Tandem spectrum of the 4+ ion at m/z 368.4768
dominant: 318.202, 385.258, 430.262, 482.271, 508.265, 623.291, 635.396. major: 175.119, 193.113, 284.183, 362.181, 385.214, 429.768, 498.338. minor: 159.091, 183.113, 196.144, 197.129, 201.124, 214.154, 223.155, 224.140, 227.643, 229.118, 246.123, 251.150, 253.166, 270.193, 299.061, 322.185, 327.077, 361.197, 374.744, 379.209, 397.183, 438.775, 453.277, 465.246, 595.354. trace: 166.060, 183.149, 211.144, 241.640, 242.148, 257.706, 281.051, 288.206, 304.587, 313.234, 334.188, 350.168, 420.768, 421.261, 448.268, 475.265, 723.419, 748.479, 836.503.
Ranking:
1) LRDPLQIHLPLR | almost certain
Molecular formula: C67H115N21O16
Theoretical neutral mass: 1469.8831 Da
Error: -3.4 ppm
Matched intensity: 57%
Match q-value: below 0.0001
Protein: Calcium uniporter protein (Mcu, A0A9J7EVL2)
Location: 338-349
Species: Cricetulus griseus
Neutral mass: 1469.878 Da
Order not fixed by the main ion series: none
What each peak is:
175.119,y1
288.206,y2
385.258,y3
498.338,y4
635.396,y5
318.202,y5++
748.479,y6
374.744,y6++
438.775,y7++
453.277,y11+++
270.193,b2
385.214,b3
193.113,b3++
482.271,b4
241.640,b4++
595.354,b5
723.419,b6
836.503,b7
430.262,y7-NH3++
253.166,b2-NH3
465.246,b4-NH3
183.149,int PL-CO
211.144,int PL
214.154,int LQ-CO
223.155,int IH-CO
242.148,int LQ
251.150,int IH
379.209,int QIH

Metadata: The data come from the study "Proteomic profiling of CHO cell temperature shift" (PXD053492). Species sampled: Cricetulus griseus. Recorded for this sample: strain: CHO-K1 (monoclonal antibody producing); material: cells; medium: SFM-II; treatment: 37 °C (no shift). Proteins were subjected to digestion with trypsin. Spectra were acquired by HCD fragmentation; the instrument was Orbitrap Eclipse.